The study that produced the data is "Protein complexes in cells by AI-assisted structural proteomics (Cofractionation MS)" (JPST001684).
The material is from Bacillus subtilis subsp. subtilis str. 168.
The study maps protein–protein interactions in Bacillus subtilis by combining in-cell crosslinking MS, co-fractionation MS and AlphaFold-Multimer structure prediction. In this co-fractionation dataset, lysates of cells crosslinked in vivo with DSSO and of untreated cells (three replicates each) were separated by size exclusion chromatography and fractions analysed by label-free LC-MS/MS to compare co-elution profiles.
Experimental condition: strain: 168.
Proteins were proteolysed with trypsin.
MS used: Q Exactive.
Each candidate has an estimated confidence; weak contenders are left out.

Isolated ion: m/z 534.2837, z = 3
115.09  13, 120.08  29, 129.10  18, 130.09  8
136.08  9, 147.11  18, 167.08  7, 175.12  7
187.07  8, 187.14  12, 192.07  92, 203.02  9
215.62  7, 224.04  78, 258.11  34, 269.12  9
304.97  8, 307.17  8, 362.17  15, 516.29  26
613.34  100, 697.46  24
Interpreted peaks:
175.12 y1 +R
516.29 y5
613.34 y6 +P
307.17 y6²⁺
362.17 b3 +TLM(ox)
187.14 a2
269.12 PGN internal
Putative peptide: TLM(ox)IETPSVPGNLGR
Confidence: 90%
Modifications: oxidation on M3; Theoretical neutral mass: 1599.8290 Da; Precursor error: +0.1 ppm; Intensity explained: 33%; Bonds covered: 4 of 14; Organism: Bacillus subtilis; Stretches of unproven order: T1-M3, I4-V9, G11-G14